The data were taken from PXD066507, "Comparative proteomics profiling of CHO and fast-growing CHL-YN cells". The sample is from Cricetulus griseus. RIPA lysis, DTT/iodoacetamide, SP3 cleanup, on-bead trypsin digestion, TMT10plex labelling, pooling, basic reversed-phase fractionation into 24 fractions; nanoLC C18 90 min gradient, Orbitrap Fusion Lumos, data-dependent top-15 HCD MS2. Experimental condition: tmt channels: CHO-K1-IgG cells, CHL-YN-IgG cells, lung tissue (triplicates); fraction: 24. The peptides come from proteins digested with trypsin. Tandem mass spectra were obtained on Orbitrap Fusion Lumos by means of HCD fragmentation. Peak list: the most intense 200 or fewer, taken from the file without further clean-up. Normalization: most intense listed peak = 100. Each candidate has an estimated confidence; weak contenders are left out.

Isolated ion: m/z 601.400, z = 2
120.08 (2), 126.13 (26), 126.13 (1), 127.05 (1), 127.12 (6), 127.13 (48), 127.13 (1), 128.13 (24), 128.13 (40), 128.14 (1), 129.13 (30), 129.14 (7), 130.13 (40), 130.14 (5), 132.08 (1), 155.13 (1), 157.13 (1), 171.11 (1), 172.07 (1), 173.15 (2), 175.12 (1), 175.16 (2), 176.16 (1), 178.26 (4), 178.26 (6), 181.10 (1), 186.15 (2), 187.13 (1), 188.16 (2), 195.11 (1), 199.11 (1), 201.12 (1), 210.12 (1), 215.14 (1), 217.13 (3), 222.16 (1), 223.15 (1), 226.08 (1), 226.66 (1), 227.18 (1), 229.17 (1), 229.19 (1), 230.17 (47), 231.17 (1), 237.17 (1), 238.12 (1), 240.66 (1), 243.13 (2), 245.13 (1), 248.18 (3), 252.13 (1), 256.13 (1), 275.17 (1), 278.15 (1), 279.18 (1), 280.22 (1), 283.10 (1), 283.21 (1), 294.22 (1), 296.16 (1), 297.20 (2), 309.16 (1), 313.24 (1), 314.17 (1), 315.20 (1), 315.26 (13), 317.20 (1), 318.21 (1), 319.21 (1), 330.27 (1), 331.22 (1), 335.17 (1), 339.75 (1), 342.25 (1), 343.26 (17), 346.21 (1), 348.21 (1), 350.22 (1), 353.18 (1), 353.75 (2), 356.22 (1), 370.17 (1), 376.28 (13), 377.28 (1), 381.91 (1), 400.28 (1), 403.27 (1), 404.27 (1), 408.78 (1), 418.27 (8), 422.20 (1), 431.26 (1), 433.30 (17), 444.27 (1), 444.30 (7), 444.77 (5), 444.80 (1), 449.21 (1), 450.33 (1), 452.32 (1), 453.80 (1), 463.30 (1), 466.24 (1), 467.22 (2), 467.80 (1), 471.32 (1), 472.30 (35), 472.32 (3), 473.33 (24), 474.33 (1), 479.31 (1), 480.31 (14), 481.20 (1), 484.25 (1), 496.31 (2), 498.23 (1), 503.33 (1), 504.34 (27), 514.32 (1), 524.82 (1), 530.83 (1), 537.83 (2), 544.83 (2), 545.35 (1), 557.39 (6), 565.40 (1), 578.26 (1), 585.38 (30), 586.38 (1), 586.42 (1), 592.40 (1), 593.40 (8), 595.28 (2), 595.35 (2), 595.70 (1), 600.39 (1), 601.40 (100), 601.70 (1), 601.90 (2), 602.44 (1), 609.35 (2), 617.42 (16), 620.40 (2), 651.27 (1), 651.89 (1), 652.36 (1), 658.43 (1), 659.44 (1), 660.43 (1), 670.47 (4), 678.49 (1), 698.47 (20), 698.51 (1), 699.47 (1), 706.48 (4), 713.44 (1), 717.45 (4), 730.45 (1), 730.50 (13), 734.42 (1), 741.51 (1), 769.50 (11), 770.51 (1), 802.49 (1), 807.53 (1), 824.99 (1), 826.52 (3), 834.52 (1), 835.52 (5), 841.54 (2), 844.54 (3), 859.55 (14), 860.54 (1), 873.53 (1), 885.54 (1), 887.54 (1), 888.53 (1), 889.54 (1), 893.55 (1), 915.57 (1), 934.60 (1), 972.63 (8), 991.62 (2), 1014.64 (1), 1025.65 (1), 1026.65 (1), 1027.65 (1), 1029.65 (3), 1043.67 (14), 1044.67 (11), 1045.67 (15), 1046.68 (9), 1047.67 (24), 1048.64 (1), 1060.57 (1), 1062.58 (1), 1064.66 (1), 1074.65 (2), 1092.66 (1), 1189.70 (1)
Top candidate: (tmt)-LELIAGK(tmt) - leaning, 65% or (tmt)-IELLAGK(tmt) - doubtful, 30%
The sequence fits with Ile and with Leu.
Peak annotations for the leading candidate:
601.40: precursor++
127.13: tag reporter
230.17: intact tag
128.13: tag reporter
130.13: tag reporter
472.30: b2
585.38: b3
129.13: tag reporter
504.34: y3
126.13: tag reporter
128.13: tag reporter
698.47: b4
433.30: y2
343.26: b1
617.42: y4
859.55: y6
376.28: y1
315.26: a1
730.50: y5
769.50: b5
444.30: a2
129.14: tag reporter
557.39: a3
127.12: tag reporter
130.14: tag reporter
670.47: a4
826.52: b6
841.54: y6-H2O
601.90: precursor++ iso1
243.13: EL internal
592.40: precursor-H2O++
356.22: ELI internal
741.51: a5
215.14: EL-CO internal
586.38: b3 iso1
231.17: intact tag iso1
127.13: tag reporter
860.54: y6 iso1
699.47: b4 iso1
227.18: LI internal
770.51: b5 iso1
377.28: y1 iso1
128.14: tag reporter
126.13: tag reporter
Apparently also in the isolation window: (tmt)-LHIIEVGTPPTGNQPFPK(tmt), charge 4, m/z 601.60; its peaks: y2 473.33, b2 480.31, b3 593.40, y3 620.40, b4 706.48, y4 717.45, b5 835.52, b6 934.60, b7 991.62, b8 1092.66